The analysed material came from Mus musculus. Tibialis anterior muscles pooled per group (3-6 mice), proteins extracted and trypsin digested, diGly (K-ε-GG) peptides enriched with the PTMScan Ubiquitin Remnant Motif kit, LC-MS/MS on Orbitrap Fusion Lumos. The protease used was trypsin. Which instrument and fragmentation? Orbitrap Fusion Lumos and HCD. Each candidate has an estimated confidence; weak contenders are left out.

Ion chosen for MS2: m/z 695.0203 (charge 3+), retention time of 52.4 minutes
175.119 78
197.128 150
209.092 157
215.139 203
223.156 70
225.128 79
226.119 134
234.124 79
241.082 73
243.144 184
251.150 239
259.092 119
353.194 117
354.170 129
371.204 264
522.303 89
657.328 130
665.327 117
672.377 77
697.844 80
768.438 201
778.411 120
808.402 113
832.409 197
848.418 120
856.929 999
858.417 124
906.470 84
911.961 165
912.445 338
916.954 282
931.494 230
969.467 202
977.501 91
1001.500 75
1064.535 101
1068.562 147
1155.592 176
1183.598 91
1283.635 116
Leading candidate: LHSSSLQFTLHC(cam)ALQANR - high
Mods: carbamidomethylation on C12 | Formula: C89H143N29O27S | Precursor mass error: -1.8 ppm | Explained intensity: 22% | Cleavages seen: 7 of 17 | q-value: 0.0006 | Protein's organism: Mus musculus | Measured neutral mass: 2082.039 Da | Order not fixed by the main ion series: L1-H2, S3-F8, A13-N17
Fragment ions: 916.954 [y16²⁺]; 251.150 [b2]; 969.467 [y8]; 832.409 [y7]; 657.328 [y11-NH3²⁺]; 1183.598 [y10]; 175.119 [y1]; 672.377 [y6]; 1001.500 [b9]; 223.156 [a2]
Likely interfering peptide: NKQPGFQQSHYFVALYR (3+, m/z 695.02): 243.144 [b2]; 371.204 [b3]; 522.303 [y4]; 768.438 [y6]; 1068.562 [y8]; 1155.592 [y9]